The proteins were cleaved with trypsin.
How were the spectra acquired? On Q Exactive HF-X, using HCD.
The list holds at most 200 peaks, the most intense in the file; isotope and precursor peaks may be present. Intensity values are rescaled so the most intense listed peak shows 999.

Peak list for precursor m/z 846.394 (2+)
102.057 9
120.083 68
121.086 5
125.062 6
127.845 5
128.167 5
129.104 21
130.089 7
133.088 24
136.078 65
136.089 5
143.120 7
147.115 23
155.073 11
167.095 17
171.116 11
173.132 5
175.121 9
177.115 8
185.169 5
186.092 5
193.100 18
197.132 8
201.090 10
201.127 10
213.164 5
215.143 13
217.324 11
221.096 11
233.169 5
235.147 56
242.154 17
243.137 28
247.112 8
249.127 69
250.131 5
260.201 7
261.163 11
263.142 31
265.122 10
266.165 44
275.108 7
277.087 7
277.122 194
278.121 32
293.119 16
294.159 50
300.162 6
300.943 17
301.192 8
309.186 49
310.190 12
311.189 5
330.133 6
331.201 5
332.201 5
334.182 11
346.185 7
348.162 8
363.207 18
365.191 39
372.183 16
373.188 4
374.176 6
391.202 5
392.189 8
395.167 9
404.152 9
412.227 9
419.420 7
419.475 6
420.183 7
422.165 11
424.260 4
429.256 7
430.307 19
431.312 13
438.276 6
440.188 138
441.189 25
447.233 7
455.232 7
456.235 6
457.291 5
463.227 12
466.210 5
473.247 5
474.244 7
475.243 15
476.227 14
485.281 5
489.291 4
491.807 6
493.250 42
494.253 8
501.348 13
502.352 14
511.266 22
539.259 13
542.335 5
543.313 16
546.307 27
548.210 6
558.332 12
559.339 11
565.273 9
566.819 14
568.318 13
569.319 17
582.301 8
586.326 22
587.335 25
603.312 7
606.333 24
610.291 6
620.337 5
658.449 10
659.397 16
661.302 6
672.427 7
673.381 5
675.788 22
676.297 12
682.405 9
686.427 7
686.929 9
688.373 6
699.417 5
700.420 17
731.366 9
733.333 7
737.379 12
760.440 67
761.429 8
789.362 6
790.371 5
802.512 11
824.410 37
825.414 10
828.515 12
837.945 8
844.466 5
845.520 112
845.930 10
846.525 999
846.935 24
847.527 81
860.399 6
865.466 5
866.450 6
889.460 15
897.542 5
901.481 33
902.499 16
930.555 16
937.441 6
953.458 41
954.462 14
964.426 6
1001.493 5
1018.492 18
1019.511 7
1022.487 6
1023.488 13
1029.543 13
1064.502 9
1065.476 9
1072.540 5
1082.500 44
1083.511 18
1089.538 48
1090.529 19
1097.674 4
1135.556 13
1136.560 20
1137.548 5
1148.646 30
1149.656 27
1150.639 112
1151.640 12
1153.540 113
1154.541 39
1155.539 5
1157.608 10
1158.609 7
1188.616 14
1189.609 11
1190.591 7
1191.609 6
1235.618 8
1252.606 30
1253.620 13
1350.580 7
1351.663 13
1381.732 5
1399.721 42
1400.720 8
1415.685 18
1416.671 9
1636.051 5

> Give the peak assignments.
  102.057 Imm-E
  120.083 Imm-F
  121.086 Imm-F 13C
  129.104 y1-H2O
  130.089 y1-NH3
  136.078 Imm-Y
  147.115 y1
  249.127 a2
  250.131 a2 13C
  277.122 b2
  300.162 internal-VAE
  301.192 y3-CH4SO
  330.133 internal-AEE
  334.182 internal-YVA
  348.162 y3-NH3
  365.191 y3
  374.176 internal-EYV-H2O
  392.189 internal-EYV
  440.188 b3
  441.189 b3 13C
  463.227 internal-EYVA
  475.243 y4-H2O
  476.227 y4-NH3
  493.250 y4
  494.253 y4 13C
  511.266 a4
  539.259 b4
  542.335 y5-CH4SO
  582.301 a5
  606.333 y5
  610.291 b5
  673.381 y6-CH4SO
  737.379 y6
  824.410 y7
  825.414 y7 13C
  889.460 y8-CH4SO
  953.458 y8
  954.462 y8 13C
  1065.476 y9-NH3
  1082.500 y9
  1083.511 y9 13C
  1089.538 y10-CH4SO
  1153.540 y10
  1154.541 y10 13C
  1155.539 y10 13C2
  1188.616 y11-CH4SO
  1252.606 y11
  1415.685 y12

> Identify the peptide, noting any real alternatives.
FEYVAEESMIQAM[Oxidation]K
How sure: good, 90%